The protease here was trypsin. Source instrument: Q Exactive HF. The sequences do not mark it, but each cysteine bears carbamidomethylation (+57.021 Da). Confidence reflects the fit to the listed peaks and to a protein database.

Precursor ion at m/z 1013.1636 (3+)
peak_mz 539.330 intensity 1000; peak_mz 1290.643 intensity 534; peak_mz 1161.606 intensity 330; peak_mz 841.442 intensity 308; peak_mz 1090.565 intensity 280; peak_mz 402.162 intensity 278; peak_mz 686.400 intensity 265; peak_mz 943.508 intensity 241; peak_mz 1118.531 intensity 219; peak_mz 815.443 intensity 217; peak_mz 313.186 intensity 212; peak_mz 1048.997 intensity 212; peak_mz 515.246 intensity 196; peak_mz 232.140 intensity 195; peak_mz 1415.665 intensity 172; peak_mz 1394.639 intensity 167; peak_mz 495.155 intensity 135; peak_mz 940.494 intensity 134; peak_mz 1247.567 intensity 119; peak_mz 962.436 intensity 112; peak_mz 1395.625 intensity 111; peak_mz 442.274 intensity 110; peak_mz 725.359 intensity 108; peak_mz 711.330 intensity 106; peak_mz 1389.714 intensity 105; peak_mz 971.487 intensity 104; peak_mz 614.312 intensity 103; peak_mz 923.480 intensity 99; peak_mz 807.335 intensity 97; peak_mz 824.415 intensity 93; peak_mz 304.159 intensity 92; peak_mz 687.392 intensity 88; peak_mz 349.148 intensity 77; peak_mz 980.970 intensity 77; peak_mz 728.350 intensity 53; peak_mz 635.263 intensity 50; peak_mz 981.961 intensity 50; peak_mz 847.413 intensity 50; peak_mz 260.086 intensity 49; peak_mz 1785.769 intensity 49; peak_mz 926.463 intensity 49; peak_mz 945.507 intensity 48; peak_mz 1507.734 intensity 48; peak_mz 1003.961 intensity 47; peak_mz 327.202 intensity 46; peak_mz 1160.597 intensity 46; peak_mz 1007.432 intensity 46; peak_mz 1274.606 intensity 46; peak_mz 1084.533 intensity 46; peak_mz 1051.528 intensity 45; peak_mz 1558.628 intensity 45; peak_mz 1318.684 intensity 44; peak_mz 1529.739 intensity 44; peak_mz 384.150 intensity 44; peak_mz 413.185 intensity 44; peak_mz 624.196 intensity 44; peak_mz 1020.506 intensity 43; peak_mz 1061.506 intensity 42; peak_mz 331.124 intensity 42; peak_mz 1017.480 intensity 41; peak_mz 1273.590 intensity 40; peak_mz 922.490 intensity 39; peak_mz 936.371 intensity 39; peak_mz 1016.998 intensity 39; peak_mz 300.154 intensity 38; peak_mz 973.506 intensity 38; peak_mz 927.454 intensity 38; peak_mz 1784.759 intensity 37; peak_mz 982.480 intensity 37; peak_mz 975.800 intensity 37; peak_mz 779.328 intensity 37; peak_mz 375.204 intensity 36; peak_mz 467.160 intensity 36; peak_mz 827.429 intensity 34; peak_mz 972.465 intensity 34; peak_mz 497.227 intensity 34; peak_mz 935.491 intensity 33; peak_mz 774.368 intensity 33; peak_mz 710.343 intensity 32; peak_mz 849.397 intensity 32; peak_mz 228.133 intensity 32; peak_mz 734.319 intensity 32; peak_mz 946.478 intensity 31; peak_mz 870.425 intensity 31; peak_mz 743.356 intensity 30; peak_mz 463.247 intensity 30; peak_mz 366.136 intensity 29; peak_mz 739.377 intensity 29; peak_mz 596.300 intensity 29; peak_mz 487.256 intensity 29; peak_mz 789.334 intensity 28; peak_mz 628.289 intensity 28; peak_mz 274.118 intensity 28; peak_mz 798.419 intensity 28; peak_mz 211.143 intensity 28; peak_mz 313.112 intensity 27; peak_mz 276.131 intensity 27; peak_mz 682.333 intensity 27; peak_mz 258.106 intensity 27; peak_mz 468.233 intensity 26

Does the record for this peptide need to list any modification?
Nope.

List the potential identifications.
LPESSNIEEFKQQLFEGVDLVTDDER
Est. probability: 99%
Also possible: none found

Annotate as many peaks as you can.
211.143 [b2] | 304.159 [y2] | 402.162 [y3-NH3] | 628.289 [b6] | 635.263 [y5] | 734.319 [y6] | 847.413 [y7] | 870.425 [b8] | 946.478 [y16^2] | 962.436 [y8] | 1061.506 [y9] | 1084.533 [y18^2] | 1118.531 [y10] | 1247.567 [y11] | 1274.606 [b11] | 1394.639 [y12] | 1507.734 [y13]

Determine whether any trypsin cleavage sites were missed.
Yes: after K11 (1 in all).

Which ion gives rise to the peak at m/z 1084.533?
That's y18^2 at m/z 1084.533, in other words the last 18 residues (EFKQQLFEGVDLVTDDER), charge 2+.

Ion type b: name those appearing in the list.
b2, b6, b8 and b11.